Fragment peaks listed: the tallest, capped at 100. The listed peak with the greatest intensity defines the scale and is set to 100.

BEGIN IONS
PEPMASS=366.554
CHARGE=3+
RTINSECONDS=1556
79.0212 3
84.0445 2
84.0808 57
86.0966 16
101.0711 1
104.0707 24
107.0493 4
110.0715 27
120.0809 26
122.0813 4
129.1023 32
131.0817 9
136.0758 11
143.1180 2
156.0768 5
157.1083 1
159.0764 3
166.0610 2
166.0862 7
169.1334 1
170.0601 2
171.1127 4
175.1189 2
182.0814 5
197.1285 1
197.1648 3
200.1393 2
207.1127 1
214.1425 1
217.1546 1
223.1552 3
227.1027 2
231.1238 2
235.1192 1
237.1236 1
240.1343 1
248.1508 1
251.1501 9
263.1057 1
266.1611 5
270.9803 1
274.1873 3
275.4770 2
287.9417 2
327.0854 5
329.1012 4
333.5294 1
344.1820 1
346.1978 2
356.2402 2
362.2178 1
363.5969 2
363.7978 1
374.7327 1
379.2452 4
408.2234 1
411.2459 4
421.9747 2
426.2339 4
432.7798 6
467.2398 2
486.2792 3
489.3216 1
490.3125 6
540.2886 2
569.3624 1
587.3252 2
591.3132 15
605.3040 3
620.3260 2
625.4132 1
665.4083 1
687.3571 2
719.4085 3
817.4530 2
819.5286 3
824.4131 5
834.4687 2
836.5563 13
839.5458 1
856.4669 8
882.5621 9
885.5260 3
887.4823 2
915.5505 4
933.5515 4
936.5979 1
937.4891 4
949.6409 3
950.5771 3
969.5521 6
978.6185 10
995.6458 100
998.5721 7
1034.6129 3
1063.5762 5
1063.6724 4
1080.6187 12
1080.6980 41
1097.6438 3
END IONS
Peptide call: KIHKPEKAF
Posterior probability: 99%
Modifications: none; Elemental formula: C52H84N14O12; Calculated monoisotopic mass: 1096.6393 Da; Explained intensity: 28%; Source protein: Protein RRP5 homolog (PDCD11, Q14690); Species: Homo sapiens; Observed mass: 1096.640 Da; Order not fixed by the main ion series: P5-K7
Explained peaks: 166.0862 (y1), 237.1236 (y2), 591.3132 (y5), 719.4085 (y6), 856.4669 (y7), 969.5521 (y8), 379.2452 (b3), 362.2178 (b3-NH3), 490.3125 (b4-NH3), 1097.6438 (precursor), 84.0445 (imm E-H2O), 84.0808 (imm K-NH3), 86.0966 (imm L/I), 110.0715 (imm H), 120.0809 (imm F)
Probably mixed in: KDRQHTLKHFEHVR (5+, m/z 367.00): 175.1189 (y1), 274.1873 (y2), 411.2459 (y3), 540.2886 (y4), 687.3571 (y5), 824.4131 (y6)

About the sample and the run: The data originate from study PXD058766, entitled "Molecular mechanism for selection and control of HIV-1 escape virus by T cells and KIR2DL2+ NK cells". Organisms in this study: Homo sapiens and Human immunodeficiency virus 1. The study examines how HLA-C*12:02-restricted CD8+ T cells select an HIV-1 Pol escape mutant (PolV472A) and how KIR2DL2+ NK cells recognise cells infected with it. HLA class I immunopeptidomes were profiled from CD4.221-C*12:02 cells infected with wild-type NL4-3 or the PolV472A mutant virus, each sample split into odd and even HPLC fraction pools. Sample conditions: strain: CD4.221-C*12:02; material: B lymphoblastoid cells; treatment: HIV-1 NL4-3 PolV472A infection; genotype: virus Pol V472A mutant; time: 3 days post infection; extract: HLA class I peptides (W6/32 immunoprecipitation); fraction: even fraction pool. Measurement was carried out with no protease digestion. The mass spectrometer used for acquisition was Q Exactive HF.